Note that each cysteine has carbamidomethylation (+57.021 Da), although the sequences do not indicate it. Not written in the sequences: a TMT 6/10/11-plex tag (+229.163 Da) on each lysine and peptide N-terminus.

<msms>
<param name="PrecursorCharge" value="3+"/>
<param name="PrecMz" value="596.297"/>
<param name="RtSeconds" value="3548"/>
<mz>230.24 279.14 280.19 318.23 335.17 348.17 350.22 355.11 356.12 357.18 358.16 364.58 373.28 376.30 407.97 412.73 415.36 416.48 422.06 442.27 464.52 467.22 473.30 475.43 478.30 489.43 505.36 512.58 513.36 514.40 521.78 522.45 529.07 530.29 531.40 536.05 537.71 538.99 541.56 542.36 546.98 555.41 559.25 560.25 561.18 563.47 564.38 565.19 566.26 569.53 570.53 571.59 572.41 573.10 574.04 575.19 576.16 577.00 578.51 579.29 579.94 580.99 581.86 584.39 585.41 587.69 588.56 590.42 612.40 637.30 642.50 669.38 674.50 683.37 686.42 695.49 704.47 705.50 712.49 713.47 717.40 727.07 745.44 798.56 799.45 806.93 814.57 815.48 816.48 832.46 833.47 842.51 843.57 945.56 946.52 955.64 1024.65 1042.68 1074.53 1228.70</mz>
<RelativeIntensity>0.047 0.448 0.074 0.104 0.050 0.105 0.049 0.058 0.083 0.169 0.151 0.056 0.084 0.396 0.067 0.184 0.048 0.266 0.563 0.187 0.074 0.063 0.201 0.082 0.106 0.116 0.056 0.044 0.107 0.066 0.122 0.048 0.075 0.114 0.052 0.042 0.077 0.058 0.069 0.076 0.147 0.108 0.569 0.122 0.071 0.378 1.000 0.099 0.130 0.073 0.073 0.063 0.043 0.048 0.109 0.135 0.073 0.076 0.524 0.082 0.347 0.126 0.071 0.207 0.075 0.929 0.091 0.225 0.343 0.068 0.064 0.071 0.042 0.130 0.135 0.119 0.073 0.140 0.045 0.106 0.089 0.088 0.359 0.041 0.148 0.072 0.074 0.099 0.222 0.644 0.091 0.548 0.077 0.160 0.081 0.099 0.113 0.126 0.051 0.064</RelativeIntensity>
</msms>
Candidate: GEPVTELSWHSCR
Certainty: high
Molecular formula: C74[13C]4H120N21[15N]O24S
Theoretical neutral mass: 1785.8671 Da
Bond coverage: 11 of 12
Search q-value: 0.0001
From protein: STAGA complex 65 subunit gamma (SUPT7L, O94864)
Position in protein: 143-155
Measured neutral mass: 1785.869 Da
Stretches of unproven order: G1-E2
Peak identities: y2-NH3 318.23; y2 335.17; y5^2+ 373.28; b6^2+ 422.06; y7^2+ 473.30; b7^2+ 478.30; b3 513.36; b8^2+ 521.78; y4-NH3 542.36; y4 559.25; y4 iso1 560.25; prec-H2O^3+ 590.42; b4 612.40; b10^2+ 683.37; y11^2+ 686.42; b5-H2O 695.49; b5 713.47; b11^2+ 727.07; y5 745.44; b12^2+ 806.93; y6 832.46; y6 iso1 833.47; b6 842.51; b6 iso1 843.57; y7 945.56; y7 iso1 946.52; b7 955.64; b8-H2O 1024.65; b8 1042.68; y8 1074.53; b9 1228.70

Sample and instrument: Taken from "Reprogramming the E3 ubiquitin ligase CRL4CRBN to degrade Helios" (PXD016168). Taxonomy: Homo sapiens. Experimental condition: run type: fraction series; strain: Jurkat; material: cells; health: T-cell acute lymphoblastic leukemia cell line; time: 4 hours; tmt channels: vehicle (DMSO) x3, ALV1 1 µM, ALV2 1 µM; fraction: 21. The sample was digested using trypsin. Fragmentation: CID; instrument: Orbitrap Fusion Lumos. Fragment tolerance: 0.5 m/z.